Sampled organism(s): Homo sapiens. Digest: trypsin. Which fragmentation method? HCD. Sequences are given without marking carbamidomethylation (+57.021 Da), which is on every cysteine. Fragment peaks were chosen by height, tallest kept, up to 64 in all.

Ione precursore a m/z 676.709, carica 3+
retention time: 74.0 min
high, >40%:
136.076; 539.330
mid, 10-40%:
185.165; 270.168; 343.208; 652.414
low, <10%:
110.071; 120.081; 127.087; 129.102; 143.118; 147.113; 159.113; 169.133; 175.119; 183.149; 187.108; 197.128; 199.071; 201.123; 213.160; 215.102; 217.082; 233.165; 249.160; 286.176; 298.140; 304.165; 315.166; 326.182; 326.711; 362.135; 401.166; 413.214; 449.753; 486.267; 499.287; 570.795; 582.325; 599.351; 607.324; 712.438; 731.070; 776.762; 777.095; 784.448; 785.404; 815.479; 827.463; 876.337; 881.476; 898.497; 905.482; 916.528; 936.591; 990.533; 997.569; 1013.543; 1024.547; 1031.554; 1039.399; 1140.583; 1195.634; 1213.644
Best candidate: (+43.01)-SVQKLLDAVDTYIPVPAR (confidence 0.95)
Modified residues: carbamylation on the N-terminus
Molecular formula: C91H150N24O28
Calculated monoisotopic mass: 2027.1051 Da
Protein: Elongation factor Tu, mitochondrial (TUFM, P49411)
Position in protein: 238-255
Ions assigned:
136.076 → Y immonium
169.133 → internal PV-CO
175.119 → y1
187.108 → internal VD-CO
197.128 → internal PV
199.071 → internal DT-H2O
215.102 → internal VD
217.082 → internal DT
270.168 → y5^2
326.182 → y3-NH3
326.711 → y6^2
343.208 → y3
401.166 → internal DAVD
449.753 → b8^2
486.267 → b4
499.287 → b9^2
539.330 → y5
582.325 → b5-NH3
599.351 → b5
607.324 → b11^2
652.414 → y6
712.438 → b6
815.479 → y7
827.463 → b7
881.476 → b8-NH3
898.497 → b8
916.528 → y8
997.569 → b9
1013.543 → y9-H2O
1031.554 → y9
1195.634 → b11-H2O
1213.644 → b11